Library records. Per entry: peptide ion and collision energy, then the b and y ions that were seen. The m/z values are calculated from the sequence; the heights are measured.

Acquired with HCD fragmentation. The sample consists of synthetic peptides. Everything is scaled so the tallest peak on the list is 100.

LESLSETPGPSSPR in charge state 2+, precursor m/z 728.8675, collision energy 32
  175.119  1 y1
  243.134  29 b2
  272.172  7 y2
  330.166  26 b3
  349.185  4 y7++
  359.204  3 y3
  399.709  2 y8++
  443.250  2 b4
  446.236  1 y4
  507.746  1 y10++
  530.282  2 b5
  543.289  6 y5
  564.288  1 y11++
  600.310  8 y6
  607.804  1 y12++
  659.325  1 b6
  672.326  1 y13++
  697.363  100 y7
  760.372  1 b7
  798.410  27 y8
  857.425  1 b8
  914.447  1 b9
  927.453  15 y9
  1014.485  35 y10
  1127.569  5 y11
  1185.563  1 b12
  1214.601  15 y12
  1343.644  1 y13

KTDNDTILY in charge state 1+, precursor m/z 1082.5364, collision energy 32
  345.177  21 b3
  459.220  21 b4
  574.247  81 b5
  675.294  55 b6
  788.378  100 b7
  901.463  65 b8

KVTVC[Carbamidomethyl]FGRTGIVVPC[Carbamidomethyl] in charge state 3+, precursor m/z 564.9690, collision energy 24
  179.048  8 y1
  228.171  1 b2
  276.101  89 y2
  329.218  1 b3
  375.170  2 y3
  428.287  1 b4
  553.792  1 b10++
  588.317  1 b5
  610.334  6 b11++
  644.344  1 y6
  659.869  40 b12++
  709.403  100 b13++
  757.929  1 b14++
  1219.662  1 b11
  1318.730  1 b12

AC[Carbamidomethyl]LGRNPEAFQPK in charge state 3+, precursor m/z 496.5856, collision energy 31
  147.113  24 y1
  232.075  47 b2
  244.166  79 y2
  408.716  11 y7++
  519.293  4 y4
  572.299  62 y10++
  590.330  28 y5
  628.841  100 y11++
  672.325  16 b6
  708.856  11 y12++
  816.425  4 y7

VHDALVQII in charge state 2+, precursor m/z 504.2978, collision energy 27
  132.102  21 y1
  237.135  5 b2
  245.186  26 y2
  318.179  12 b6++
  352.162  2 b3
  373.245  3 y3
  382.208  19 b7++
  423.199  7 b4
  536.283  46 b5
  635.351  57 b6
  763.410  100 b7
  876.494  17 b8

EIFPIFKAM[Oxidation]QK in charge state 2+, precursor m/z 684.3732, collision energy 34
  147.113  7 y1
  243.134  86 b2
  275.171  4 y2
  311.173  1 y5++
  384.707  4 y6++
  390.202  4 b3
  422.207  12 y3
  441.249  8 y7++
  487.255  2 b4
  489.776  93 y8++
  493.244  30 y4
  563.310  37 y9++
  621.339  26 y5
  768.407  75 y6
  881.491  29 y7
  946.540  1 b8
  978.544  100 y8
  1093.575  1 b9
  1125.613  17 y9

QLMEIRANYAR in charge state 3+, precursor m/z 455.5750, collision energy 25
  175.119  4 y1
  242.150  3 b2
  246.156  1 y2
  373.190  1 b3
  375.704  17 y6++
  409.219  2 y3
  432.246  67 y7++
  496.767  68 y8++
  523.262  2 y4
  562.287  100 y9++
  594.299  4 y5
  595.803  1 b10++
  618.830  12 y10++

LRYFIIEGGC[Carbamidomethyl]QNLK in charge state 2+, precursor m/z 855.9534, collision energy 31
  147.113  48 y1
  260.197  39 y2
  270.192  21 b2
  374.240  31 y3
  433.256  6 b3
  496.782  3 b8++
  502.298  11 y4
  580.324  22 b4
  605.308  7 b10++
  662.329  9 y5
  669.337  9 b11++
  693.408  66 b5
  719.350  9 y6
  726.359  28 b12++
  776.372  50 y7
  782.901  29 b13++
  799.411  6 y13++
  806.492  83 b6
  905.415  38 y8
  935.535  100 b7
  992.556  22 b8
  1018.499  30 y9
  1049.578  43 b9
  1131.583  15 y10
  1209.609  41 b10
  1278.651  9 y11
  1337.667  35 b11
  1441.714  17 y12
  1451.710  57 b12
  1564.794  23 b13

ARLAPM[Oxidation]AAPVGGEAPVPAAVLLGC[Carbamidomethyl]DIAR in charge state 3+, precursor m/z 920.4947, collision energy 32
  175.119  51 y1
  359.240  11 y3
  399.718  12 b8++
  554.800  15 b12++
  619.322  29 b13++
  628.345  21 y12++
  654.840  12 b14++
  691.319  63 y6
  703.366  14 b15++
  727.392  11 b7
  798.429  50 b8
  804.403  23 y7
  917.487  48 y8
  994.550  19 b10
  1016.556  22 y9
  1052.565  11 y22++
  1158.630  16 y11
  1237.636  21 b13
  1255.683  100 y12
  1257.664  20 b26++
  1266.669  50 y26++
  1308.673  48 b14
  1451.804  41 y14
  1504.794  19 b16